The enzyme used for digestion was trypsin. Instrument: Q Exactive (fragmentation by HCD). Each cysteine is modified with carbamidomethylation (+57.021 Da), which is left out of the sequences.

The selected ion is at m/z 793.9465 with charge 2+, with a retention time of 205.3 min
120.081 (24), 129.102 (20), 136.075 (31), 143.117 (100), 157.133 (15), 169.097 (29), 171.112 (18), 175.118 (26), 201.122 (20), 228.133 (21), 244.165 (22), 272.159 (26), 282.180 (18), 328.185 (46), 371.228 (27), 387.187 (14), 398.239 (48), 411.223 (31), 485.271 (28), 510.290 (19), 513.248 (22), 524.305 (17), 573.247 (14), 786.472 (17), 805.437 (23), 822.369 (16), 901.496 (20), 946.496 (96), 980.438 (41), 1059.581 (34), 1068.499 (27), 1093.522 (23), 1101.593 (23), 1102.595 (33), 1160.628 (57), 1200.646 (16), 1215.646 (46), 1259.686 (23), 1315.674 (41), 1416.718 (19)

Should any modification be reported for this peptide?
No, none to report.

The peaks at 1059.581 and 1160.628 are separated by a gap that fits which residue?
The observed gap, 101.047, agrees with the residue mass of threonine (T), 101.048.

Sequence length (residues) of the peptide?
It contains 15 residues.

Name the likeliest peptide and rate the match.
VDIVTIGQYLSPGPK
Estimated confidence: high
Alternatives: nothing close

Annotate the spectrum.
y2 = 244.165, y4 = 398.239, y5 = 485.271, y9 = 946.496, y10 = 1059.581, y11 = 1160.628, y12 = 1259.686, b3 = 328.185, y1-H2O = 129.102, b5-H2O = 510.290, int(TIG) = 272.159, int(VTIG) = 371.228, Imm-Y = 136.075

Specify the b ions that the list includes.
b3.

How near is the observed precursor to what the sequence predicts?
That is an error of +4.3 ppm, since the calculated m/z is 793.9431.

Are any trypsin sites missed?
No missed sites.